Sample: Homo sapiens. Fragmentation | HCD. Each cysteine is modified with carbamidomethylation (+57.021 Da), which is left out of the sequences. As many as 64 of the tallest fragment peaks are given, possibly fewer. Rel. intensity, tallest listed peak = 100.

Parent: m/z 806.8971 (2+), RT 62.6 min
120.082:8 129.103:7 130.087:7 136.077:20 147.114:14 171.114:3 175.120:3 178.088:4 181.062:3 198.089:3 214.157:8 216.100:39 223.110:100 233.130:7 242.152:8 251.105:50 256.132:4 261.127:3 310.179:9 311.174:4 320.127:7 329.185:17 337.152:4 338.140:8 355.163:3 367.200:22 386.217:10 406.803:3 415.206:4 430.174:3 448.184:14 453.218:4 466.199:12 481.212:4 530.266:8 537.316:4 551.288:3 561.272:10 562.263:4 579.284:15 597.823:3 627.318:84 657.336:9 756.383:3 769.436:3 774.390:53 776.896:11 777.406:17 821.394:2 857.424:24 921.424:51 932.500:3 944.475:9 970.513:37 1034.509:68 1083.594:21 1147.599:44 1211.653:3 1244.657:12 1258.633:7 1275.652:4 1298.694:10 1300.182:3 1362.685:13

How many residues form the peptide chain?
Peptide length = 13 residues.

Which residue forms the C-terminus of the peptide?
Lysine (K).

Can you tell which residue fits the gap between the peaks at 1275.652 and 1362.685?
Subtraction gives 87.033, which matches the residue mass of serine (S) (87.032).

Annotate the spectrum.
120.082 (imm F); 129.103 (y1-H2O); 130.087 (y1-NH3); 136.077 (imm Y); 147.114 (y1); 198.089 (SQ-H2O internal); 214.157 (QL-CO internal); 216.100 (SQ internal); 223.110 (a2); 242.152 (QL internal); 251.105 (b2); 261.127 (LM(+15.99) internal); 310.179 (y2); 311.174 (SQL-H2O internal); 320.127 (b3-H2O); 329.185 (SQL internal); 338.140 (b3); 367.200 (y3); 448.184 (b4-H2O); 466.199 (b4); 481.212 (PYGY internal); 530.266 (y4); 551.288 (a5); 561.272 (b5-H2O); 579.284 (b5); 627.318 (y5); 774.390 (y6); 821.394 (b7-H2O); 857.424 (y7-CH4SO); 921.424 (y7); 970.513 (y8-CH4SO); 1034.509 (y8); 1083.594 (y9-CH4SO); 1147.599 (y9); 1211.653 (y10-CH4SO); 1258.633 (y10-NH3); 1275.652 (y10); 1298.694 (y11-CH4SO); 1362.685 (y11)

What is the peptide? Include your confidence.
- SYSQLLM(+15.99)FPYGYK	high, 99%

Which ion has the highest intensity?
m/z 223.110 is due to a2, that is, the first 2 residues (SY), charge 1+, minus CO.

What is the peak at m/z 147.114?
m/z 147.114 is y1: the last residue (K), charge 1+.